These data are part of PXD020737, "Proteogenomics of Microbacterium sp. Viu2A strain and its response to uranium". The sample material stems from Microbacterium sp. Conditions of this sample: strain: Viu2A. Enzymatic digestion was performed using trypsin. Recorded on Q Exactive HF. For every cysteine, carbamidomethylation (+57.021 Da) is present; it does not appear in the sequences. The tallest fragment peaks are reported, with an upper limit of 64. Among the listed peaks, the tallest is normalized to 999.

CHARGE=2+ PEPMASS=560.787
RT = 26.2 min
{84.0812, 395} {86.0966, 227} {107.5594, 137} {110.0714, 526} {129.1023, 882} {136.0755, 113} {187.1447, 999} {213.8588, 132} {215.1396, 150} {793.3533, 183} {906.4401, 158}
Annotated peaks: 793.3533 [y7] | 906.4401 [y8] | 215.1396 [b2] | 129.1023 [y1-H2O] | 187.1447 [a2] | 84.0812 [Imm-K-NH3] | 86.0966 [Imm-L/I]
Peptide call: TILNEM[Oxidation]GAQK (weak)
Neutral mass: 1119.559 Da